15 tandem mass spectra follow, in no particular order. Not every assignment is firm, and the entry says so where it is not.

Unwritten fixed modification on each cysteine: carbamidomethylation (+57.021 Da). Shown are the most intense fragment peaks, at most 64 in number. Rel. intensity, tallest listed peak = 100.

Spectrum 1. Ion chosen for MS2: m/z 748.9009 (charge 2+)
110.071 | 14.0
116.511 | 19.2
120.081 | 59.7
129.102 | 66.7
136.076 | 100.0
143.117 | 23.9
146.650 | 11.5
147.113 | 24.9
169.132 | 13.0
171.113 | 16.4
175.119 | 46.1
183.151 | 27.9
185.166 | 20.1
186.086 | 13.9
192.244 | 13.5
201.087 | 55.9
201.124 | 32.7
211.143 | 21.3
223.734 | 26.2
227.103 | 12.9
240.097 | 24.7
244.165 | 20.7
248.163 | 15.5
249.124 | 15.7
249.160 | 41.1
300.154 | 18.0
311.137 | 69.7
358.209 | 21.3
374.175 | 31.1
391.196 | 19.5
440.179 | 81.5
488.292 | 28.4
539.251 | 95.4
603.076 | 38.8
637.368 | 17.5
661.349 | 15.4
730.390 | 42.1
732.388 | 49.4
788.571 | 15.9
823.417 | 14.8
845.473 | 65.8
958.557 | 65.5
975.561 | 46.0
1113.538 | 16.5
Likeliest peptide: [Gln->pyro-Glu]-QQAEVILADGQLTK - 99%
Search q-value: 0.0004
Assigned peaks: 147.11 (y1), 248.16 (y2), 661.35 (y6), 732.39 (y7), 845.47 (y8), 958.56 (y9), 240.10 (b2), 311.14 (b3), 440.18 (b4), 539.25 (b5), 129.10 (y1-H2O), 300.15 (int AEV)

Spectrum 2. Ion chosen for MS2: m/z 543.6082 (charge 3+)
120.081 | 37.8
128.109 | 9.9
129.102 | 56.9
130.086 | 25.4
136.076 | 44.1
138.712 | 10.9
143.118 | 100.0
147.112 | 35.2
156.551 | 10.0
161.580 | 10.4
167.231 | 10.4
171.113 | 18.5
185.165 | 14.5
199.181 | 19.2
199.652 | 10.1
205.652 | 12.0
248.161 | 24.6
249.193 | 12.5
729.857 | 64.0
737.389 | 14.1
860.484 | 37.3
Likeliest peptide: AVYECLRGGLDFTK - 90%
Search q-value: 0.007
Assigned peaks: 147.11 (y1), 248.16 (y2), 737.39 (y7), 729.86 (y12++), 171.11 (b2), 129.10 (y1-H2O), 130.09 (y1-NH3), 143.12 (a2), 120.08 (immonium F), 136.08 (immonium Y)

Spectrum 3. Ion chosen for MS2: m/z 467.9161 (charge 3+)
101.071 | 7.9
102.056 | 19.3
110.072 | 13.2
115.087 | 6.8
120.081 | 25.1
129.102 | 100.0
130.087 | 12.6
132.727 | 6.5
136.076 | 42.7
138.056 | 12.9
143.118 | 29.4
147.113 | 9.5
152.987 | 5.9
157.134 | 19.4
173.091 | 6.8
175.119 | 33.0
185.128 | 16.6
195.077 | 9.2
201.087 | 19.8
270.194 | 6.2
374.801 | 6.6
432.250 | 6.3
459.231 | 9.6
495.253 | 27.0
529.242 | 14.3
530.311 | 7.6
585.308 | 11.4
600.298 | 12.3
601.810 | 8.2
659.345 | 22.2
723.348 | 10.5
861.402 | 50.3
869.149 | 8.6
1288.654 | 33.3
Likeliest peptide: IAEVKGGADEGLSR - 90%
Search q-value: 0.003
Assigned peaks: 175.12 (y1), 432.25 (y4), 861.40 (y9), 495.25 (y10++), 1288.65 (y13), 185.13 (b2), 600.30 (y12-H2O++), 157.13 (a2), 102.06 (immonium E)

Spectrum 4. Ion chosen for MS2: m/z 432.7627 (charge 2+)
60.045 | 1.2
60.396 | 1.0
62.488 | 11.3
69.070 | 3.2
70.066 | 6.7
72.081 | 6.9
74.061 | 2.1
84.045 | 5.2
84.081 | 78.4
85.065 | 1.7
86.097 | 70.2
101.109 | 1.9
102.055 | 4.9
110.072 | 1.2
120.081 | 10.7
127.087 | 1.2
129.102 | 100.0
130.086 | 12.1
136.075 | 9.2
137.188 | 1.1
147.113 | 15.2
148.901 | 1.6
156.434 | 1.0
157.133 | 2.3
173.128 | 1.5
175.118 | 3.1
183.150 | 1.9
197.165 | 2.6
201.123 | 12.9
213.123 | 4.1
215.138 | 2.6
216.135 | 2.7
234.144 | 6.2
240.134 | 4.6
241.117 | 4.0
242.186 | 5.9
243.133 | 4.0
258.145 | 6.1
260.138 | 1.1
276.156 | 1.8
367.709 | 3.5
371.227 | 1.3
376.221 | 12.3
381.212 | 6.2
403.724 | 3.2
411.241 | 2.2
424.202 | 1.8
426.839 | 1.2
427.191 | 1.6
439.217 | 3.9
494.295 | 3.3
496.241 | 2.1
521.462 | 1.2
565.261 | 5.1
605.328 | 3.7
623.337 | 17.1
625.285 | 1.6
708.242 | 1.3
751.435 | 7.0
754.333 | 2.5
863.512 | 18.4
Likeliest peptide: KLEIAYK - 25%; or LKEIAYK - 10%
The peaks leave doubt about the order of one residue pair.
Assigned peaks for the leading candidate: 147.11 (y1), 381.21 (y3), 494.30 (y4), 623.34 (y5), 242.19 (b2), 371.23 (b3), 129.10 (y1-H2O), 130.09 (y1-NH3), 605.33 (y5-H2O), 234.14 (b4-NH3++), 101.11 (a1), 84.05 (immonium E-H2O), 84.08 (immonium K-NH3), 86.10 (immonium L/I), 102.06 (immonium E), 136.08 (immonium Y)

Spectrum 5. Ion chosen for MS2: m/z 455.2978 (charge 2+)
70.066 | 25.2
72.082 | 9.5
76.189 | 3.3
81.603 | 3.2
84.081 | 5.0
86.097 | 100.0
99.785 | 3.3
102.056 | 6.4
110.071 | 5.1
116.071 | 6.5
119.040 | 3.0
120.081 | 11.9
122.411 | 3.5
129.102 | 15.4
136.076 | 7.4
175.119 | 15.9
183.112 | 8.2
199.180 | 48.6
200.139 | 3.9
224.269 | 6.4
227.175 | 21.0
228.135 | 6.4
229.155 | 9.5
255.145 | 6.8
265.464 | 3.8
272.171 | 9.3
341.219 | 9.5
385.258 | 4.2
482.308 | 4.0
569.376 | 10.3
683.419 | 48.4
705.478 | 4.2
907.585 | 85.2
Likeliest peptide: LINLALPR - 80%
Assigned peaks: 175.12 (y1), 272.17 (y2), 385.26 (y3), 569.38 (y5), 683.42 (y6), 227.18 (b2), 341.22 (b3), 255.15 (y2-NH3), 199.18 (a2), 200.14 (int IN-CO), 228.14 (int IN), 70.07 (immonium P), 86.10 (immonium L/I)

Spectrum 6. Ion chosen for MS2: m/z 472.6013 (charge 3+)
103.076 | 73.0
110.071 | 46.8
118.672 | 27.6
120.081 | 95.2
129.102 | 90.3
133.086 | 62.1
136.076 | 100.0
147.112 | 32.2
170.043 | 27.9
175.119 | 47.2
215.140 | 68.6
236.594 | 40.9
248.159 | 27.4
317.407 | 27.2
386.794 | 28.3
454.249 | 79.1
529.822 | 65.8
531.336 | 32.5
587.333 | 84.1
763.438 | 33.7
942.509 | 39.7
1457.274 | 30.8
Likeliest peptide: unidentified

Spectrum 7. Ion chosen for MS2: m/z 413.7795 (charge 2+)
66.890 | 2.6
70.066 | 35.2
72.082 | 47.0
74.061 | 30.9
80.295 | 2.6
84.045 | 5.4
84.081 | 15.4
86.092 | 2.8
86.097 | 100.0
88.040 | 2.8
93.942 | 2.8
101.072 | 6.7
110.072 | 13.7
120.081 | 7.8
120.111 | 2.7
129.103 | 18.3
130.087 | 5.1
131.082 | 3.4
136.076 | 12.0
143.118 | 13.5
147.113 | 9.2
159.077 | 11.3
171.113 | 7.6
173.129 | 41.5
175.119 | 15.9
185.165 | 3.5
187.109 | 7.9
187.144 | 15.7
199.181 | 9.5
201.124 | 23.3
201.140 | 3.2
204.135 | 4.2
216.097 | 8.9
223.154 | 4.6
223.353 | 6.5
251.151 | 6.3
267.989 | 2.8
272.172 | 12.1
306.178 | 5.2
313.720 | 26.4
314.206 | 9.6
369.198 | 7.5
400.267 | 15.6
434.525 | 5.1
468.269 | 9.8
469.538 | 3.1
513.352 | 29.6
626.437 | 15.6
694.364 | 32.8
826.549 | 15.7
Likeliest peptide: SLLLKPR - 75%
Assigned peaks: 175.12 (y1), 272.17 (y2), 400.27 (y3), 513.35 (y4), 626.44 (y5), 313.72 (y5++), 201.12 (b2), 314.21 (b3), 173.13 (a2), 826.55 (precursor), 70.07 (immonium P), 84.08 (immonium K-NH3), 86.10 (immonium L/I)

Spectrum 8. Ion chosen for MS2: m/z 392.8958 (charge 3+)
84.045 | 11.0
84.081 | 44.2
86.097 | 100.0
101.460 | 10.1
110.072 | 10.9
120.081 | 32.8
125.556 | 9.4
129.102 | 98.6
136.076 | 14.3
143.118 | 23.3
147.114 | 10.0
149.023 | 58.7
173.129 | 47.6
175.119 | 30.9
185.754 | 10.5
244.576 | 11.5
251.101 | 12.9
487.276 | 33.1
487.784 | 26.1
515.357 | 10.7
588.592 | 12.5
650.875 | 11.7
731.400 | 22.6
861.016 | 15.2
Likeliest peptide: no reliable match

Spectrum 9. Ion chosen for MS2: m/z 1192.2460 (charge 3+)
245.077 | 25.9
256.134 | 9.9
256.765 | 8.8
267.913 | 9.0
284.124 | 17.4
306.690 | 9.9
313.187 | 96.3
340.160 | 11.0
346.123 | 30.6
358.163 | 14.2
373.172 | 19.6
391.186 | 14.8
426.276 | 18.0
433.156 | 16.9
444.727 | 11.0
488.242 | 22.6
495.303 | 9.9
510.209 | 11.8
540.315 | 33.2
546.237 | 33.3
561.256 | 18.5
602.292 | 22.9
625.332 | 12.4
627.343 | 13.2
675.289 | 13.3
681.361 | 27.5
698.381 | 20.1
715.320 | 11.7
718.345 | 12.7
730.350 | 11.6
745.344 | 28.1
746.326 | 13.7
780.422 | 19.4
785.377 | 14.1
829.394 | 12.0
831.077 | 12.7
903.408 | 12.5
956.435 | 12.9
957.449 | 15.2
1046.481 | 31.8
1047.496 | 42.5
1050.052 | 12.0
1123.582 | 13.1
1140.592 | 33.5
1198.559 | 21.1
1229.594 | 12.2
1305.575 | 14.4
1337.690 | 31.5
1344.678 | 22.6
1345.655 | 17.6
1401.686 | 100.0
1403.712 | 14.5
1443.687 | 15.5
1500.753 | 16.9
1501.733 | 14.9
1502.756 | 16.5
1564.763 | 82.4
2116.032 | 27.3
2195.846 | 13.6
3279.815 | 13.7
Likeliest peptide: IAQLNSAIDDVSSQLKSEDTPNGAALSTDEIEATA - 60%
Assigned peaks: 391.19 (y4), 313.19 (b3), 426.28 (b4), 540.32 (b5), 627.34 (b6), 698.38 (b7), 1140.59 (b11), 2116.03 (b20), 373.17 (y4-H2O), 681.36 (b7-NH3), 1123.58 (b11-NH3), 340.16 (int PNGA), 346.12 (int EDT), 358.16 (int DEI), 433.16 (int SEDT)

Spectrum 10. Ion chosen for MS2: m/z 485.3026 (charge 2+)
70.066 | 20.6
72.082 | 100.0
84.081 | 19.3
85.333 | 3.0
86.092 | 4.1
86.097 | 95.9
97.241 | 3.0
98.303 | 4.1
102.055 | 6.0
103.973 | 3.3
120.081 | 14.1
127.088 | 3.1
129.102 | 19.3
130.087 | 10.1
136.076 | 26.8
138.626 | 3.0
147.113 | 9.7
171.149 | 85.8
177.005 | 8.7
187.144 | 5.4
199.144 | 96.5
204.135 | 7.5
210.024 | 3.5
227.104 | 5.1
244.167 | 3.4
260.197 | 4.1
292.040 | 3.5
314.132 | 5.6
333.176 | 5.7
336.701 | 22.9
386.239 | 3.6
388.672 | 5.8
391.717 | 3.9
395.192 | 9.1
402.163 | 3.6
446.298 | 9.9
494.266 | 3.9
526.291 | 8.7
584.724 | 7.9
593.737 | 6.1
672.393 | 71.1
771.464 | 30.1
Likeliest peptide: VVVPESVLK - 70%
Assigned peaks: 147.11 (y1), 260.20 (y2), 446.30 (y4), 672.39 (y6), 336.70 (y6++), 771.46 (y7), 386.24 (y7++), 199.14 (b2), 129.10 (y1-H2O), 130.09 (y1-NH3), 171.15 (a2), 227.10 (int PE), 526.29 (int PESVL), 70.07 (immonium P), 72.08 (immonium V), 84.08 (immonium K-NH3), 86.10 (immonium L/I), 102.06 (immonium E)

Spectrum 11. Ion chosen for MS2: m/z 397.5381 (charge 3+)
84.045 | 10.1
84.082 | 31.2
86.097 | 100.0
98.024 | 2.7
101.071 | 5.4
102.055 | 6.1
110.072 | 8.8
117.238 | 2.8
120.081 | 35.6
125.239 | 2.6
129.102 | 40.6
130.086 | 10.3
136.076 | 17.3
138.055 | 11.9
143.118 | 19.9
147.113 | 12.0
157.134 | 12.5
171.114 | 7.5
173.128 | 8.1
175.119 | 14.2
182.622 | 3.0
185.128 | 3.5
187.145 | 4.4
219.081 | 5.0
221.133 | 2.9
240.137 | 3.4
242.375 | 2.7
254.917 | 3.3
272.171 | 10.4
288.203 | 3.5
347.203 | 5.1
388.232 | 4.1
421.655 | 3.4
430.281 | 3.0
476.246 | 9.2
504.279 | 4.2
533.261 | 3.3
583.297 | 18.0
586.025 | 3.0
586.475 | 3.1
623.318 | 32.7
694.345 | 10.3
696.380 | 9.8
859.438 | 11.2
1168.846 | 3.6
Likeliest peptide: IAM[Oxidation]YLSSHPR - 75%
Assigned peaks: 175.12 (y1), 272.17 (y2), 583.30 (y5), 696.38 (y6), 859.44 (y7), 185.13 (b2), 157.13 (a2), 86.10 (immonium L/I), 110.07 (immonium H), 136.08 (immonium Y)

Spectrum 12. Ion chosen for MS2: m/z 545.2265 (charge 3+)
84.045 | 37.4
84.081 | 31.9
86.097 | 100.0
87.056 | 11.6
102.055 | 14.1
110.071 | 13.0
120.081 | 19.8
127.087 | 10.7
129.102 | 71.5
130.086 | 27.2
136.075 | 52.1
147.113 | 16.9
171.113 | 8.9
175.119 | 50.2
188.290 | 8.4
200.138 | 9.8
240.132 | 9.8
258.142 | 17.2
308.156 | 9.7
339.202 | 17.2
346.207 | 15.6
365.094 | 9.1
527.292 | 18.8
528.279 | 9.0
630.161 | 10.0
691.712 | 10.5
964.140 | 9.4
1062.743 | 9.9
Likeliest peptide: no confident match

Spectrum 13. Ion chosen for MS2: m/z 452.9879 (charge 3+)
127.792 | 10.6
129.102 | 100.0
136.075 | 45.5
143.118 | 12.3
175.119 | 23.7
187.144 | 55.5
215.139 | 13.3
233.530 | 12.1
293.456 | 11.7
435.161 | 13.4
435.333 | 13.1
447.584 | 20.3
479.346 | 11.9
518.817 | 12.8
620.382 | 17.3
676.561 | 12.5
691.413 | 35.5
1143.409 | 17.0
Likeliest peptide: no peptide assigned

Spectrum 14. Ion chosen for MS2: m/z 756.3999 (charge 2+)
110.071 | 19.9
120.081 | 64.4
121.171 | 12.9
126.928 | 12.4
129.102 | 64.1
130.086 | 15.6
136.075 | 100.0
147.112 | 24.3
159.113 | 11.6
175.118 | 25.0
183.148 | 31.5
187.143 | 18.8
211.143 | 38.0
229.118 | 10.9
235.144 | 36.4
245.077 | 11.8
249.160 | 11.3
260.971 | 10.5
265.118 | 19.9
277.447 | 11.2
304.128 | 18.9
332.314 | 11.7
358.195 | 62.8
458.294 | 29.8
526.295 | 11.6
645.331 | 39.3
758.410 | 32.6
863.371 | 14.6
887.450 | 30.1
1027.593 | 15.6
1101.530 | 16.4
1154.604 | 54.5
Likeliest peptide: no peptide assigned

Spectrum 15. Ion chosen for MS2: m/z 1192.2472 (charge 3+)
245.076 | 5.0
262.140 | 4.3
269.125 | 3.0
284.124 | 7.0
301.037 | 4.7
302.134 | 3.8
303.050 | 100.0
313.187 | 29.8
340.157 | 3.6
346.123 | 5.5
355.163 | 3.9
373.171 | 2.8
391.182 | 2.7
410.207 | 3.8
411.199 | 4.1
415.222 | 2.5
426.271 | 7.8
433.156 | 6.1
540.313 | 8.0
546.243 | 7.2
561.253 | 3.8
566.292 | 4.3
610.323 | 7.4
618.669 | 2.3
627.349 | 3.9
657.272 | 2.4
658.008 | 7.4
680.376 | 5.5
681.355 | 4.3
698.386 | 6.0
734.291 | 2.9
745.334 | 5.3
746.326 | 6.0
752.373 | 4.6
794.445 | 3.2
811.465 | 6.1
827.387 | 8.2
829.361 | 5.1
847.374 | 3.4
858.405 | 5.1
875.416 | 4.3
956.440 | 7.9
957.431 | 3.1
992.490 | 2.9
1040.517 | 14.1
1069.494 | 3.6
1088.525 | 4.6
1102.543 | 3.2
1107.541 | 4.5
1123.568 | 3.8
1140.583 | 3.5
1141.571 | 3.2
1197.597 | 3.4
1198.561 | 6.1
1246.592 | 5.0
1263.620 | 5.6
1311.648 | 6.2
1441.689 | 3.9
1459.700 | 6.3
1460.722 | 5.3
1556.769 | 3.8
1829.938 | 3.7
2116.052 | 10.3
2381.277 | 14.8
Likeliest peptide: IAQLNSAIDDVSSQLKSEDTPNGAALSTDEIEATA - 90%
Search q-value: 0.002
Assigned peaks: 262.14 (y3), 391.18 (y4), 1459.70 (y15), 313.19 (b3), 426.27 (b4), 540.31 (b5), 627.35 (b6), 698.39 (b7), 811.47 (b8), 1140.58 (b11), 2116.05 (b20), 1263.62 (b25++), 373.17 (y4-H2O), 1441.69 (y15-H2O), 610.32 (b6-NH3), 680.38 (b7-H2O), 681.36 (b7-NH3), 794.45 (b8-NH3), 1123.57 (b11-NH3), 1311.65 (b26-NH3++), 269.13 (int PNG), 284.12 (int DVS-H2O), 302.13 (int DVS), 346.12 (int EDT), 411.20 (int PNGAA), 415.22 (int IEAT), 433.16 (int SEDT)

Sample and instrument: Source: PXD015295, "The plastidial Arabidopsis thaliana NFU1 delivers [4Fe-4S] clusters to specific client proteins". Taxonomy: Arabidopsis thaliana. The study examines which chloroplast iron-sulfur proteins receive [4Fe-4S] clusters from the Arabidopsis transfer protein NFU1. Peptides were produced with trypsin as the protease. The spectra were recorded on Q Exactive. Multiply charged fragments may be listed at their singly charged m/z, since the data were charge-deconvoluted.